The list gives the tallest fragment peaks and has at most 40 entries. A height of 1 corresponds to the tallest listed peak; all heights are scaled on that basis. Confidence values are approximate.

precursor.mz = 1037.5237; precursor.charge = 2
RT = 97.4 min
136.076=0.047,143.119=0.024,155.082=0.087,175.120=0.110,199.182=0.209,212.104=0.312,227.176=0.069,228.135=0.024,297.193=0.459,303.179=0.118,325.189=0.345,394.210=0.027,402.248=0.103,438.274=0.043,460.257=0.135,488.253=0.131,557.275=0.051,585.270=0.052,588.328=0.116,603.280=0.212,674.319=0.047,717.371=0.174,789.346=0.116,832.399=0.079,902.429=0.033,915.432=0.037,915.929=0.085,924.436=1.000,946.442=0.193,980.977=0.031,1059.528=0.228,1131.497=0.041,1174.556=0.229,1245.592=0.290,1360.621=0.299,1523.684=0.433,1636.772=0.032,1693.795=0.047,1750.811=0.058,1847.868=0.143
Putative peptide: IIPGGIYDADLNDEWVQR - 0.70; else IIPGGIYN[Deamidated]ADLNDEWVQR - 0.20
The fragments do not clearly separate these candidates.
Observed mass: 2073.033 Da
Ions assigned (first sequence):
136.076=0.047 <Imm-Y>,143.119=0.024 <n/a>,155.082=0.087 <int. PG>,175.120=0.110 <y1>,199.182=0.209 <a2>,212.104=0.312 <int. PGG>,227.176=0.069 <b2>,228.135=0.024 <int. LN>,297.193=0.459 <n/a>,303.179=0.118 <y2>,325.189=0.345 <int. IPGG>,394.210=0.027 <n/a>,402.248=0.103 <y3>,438.274=0.043 <b5>,460.257=0.135 <n/a>,488.253=0.131 <int. PGGIY>,557.275=0.051 <n/a>,585.270=0.052 <n/a>,588.328=0.116 <y4>,603.280=0.212 <int. PGGIYD>,674.319=0.047 <n/a>,717.371=0.174 <y5>,789.346=0.116 <n/a>,832.399=0.079 <y6>,902.429=0.033 <n/a>,915.432=0.037 <y16-H2O^2>,915.929=0.085 <y16-NH3^2>,924.436=1.000 <y16^2>,946.442=0.193 <y7>,980.977=0.031 <y17^2>,1059.528=0.228 <y8>,1131.497=0.041 <n/a>,1174.556=0.229 <y9>,1245.592=0.290 <y10>,1360.621=0.299 <y11>,1523.684=0.433 <y12>,1636.772=0.032 <y13>,1693.795=0.047 <y14>,1750.811=0.058 <y15>,1847.868=0.143 <y16>

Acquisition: Source species: Homo sapiens. Sample details: material: saliva; clinical group: healthy; fraction: 2. The protease used was trypsin. The peptide ions were fragmented by HCD.